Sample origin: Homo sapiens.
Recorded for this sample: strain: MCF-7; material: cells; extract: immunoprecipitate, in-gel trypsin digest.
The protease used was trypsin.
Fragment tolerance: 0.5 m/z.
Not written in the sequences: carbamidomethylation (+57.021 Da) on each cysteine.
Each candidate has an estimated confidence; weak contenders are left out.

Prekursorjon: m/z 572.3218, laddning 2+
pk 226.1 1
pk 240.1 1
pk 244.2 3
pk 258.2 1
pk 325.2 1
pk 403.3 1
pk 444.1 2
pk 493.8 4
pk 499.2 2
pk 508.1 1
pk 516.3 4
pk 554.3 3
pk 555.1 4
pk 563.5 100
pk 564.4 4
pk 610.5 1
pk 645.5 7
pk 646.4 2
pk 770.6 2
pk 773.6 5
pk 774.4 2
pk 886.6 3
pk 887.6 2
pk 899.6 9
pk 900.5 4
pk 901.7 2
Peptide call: EQIKELVER [99%]
PTMs: none
Chemical formula: C49H86N14O17
Calculated mass: 1142.6295 Da
Precursor mass error: -0.4 ppm
Bonds covered: 5 of 8
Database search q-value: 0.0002
Organism: Homo sapiens
Order taken from the database: E1-Q2, V7-R9
Peak assignments:
pk 226.1 1 "?"
pk 240.1 1 "?"
pk 244.2 3 "?"
pk 258.2 1 "b2"
pk 325.2 1 "?"
pk 403.3 1 "y3"
pk 444.1 2 "?"
pk 493.8 4 "?"
pk 499.2 2 "?"
pk 508.1 1 "?"
pk 516.3 4 "y4"
pk 554.3 3 "?"
pk 555.1 4 "?"
pk 563.5 100 "prec-H2O(2+)"
pk 564.4 4 "?"
pk 610.5 1 "?"
pk 645.5 7 "y5"
pk 646.4 2 "y5 M+1"
pk 770.6 2 "?"
pk 773.6 5 "y6"
pk 774.4 2 "y6 M+1"
pk 886.6 3 "y7"
pk 887.6 2 "y7 M+1"
pk 899.6 9 "?"
pk 900.5 4 "?"
pk 901.7 2 "?"